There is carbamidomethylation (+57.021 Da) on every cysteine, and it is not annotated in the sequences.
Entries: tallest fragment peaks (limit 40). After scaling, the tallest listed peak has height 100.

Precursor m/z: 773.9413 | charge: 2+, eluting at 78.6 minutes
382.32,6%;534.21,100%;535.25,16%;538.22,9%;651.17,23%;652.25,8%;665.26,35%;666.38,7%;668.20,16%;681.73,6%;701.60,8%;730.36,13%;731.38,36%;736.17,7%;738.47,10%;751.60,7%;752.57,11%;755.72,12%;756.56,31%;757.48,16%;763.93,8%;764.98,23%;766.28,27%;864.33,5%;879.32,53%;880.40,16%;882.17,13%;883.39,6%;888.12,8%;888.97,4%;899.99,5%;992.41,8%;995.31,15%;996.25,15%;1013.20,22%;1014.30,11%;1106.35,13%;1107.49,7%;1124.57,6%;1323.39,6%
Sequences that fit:
- AIGAQNLLTMPGGVAK[Label:13C(6)]: 99%
PTMs: a heavy SILAC label on K16; Formula: C61[13C]6H117N19O20S; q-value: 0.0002; Protein match: SH3 domain-binding protein 2 (Sh3bp2, Q06649); Protein positions: 14-29; Protein's organism: Mus musculus; Observed mass: 1545.868 Da; Residues whose order the peaks leave open: G3-Q5, P11-K16
Annotation: 534.21 [y6], 665.26 [y7], 766.28 [y8], 879.32 [y9], 992.41 [y10], 1106.35 [y11], 681.73 [y14++], 738.47 [y15++], 668.20 [b7], 538.22 [b6-NH3], 651.17 [b7-NH3], 864.33 [b9-H2O], 995.31 [b10-H2O], 764.98 [parent-H2O++], 535.25 [y6 M+1], 652.25 [b7-NH3 M+1], 666.38 [y7 M+1], 880.40 [y9 M+1], 1107.49 [y11 M+1]

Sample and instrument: The sample was sourced from Mus musculus. Conditions of this sample: strain: TtT/GF; material: cultured cells; silac mix: vehicle (light) and TGFβ (heavy); fraction: fraction 23. Digestion was done with trypsin. Instrument | LTQ Orbitrap. The fragment scans are low resolution (about ±0.5 m/z).